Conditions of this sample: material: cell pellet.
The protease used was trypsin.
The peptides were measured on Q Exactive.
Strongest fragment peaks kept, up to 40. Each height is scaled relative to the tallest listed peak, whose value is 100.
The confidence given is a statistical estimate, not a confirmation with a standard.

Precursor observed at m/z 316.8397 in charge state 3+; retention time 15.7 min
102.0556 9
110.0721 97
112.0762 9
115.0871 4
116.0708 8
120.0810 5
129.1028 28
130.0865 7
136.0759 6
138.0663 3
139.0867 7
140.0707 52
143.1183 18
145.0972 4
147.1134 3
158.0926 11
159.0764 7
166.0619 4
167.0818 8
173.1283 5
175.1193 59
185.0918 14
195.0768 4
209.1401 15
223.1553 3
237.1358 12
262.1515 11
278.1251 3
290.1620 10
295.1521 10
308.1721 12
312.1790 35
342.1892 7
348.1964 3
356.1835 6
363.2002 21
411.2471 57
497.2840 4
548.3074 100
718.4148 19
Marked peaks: y1+ 175.1193, y2+ 312.1790, y3+ 411.2471, y4+ 548.3074, y6+ 718.4148, y1-NH3+ 158.0926, y2-NH3+ 295.1521, a1+ 102.0556, internal TG 159.0764, internal HV-CO 209.1401, internal HV 237.1358, internal GLH 308.1721, imm(H) 110.0721
Proposed peptide: ETGLHVHR
Confidence: 99%
Error: +3.7 ppm
Explained intensity: 63%
Bond coverage: 5 of 7
From protein: HD-GYP domain-containing protein (HMPREF9195_00955, A0AA87TF75)
Residues: 210-217
Observed mass: 947.497 Da
Order not shown by the fragments: E1-T2, G3-L4